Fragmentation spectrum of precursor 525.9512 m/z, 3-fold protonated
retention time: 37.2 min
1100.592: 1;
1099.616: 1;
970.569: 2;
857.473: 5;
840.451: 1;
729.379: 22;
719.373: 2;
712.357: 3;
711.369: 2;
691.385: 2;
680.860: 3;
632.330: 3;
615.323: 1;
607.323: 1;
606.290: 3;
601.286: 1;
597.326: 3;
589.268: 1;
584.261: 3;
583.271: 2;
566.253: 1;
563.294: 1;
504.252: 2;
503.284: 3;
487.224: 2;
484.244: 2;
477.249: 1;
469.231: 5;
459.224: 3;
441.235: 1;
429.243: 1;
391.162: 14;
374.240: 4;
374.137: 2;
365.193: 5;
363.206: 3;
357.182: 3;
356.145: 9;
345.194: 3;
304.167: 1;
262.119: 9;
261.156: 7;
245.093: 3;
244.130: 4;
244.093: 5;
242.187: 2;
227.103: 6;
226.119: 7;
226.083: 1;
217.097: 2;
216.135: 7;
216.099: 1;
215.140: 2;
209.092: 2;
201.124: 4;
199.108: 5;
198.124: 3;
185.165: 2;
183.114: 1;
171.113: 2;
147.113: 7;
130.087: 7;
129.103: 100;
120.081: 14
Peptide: SKFNEIKPEELNK (confident)
Molecular formula: C70H114N18O23 | Precursor mass error: +0.9 ppm | Matched intensity: 77% | Bond coverage: 11 of 12 | Stretches of unproven order: S1-K2
Annotation:
- immonium F, 120.08
- y1-H2O, 129.10
- y1-NH3, 130.09
- y1, 147.11
- b2-H2O, 198.12
- b2-NH3, 199.11
- b2, 216.14
- y2-NH3, 244.13
- y2, 261.16
- b3-H2O, 345.19
- int(PEE), 356.15
- b3, 363.21
- y6++, 365.19
- y3, 374.24
- int(FNE), 391.16
- y7++, 429.24
- int(PEEL), 469.23
- b4, 477.25
- int(KPEE), 484.24
- y4, 503.28
- int(PEELN), 583.27
- b5-NH3, 589.27
- b5, 606.29
- y10++, 607.32
- y5, 632.33
- y11++, 680.86
- y6-H2O, 711.37
- y6-NH3, 712.36
- b6, 719.37
- y6, 729.38
- y7-NH3, 840.45
- y7, 857.47
- y8, 970.57
- y9, 1099.62

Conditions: The protease used was trypsin. The instrument in this experiment was Q Exactive; ions were fragmented by HCD.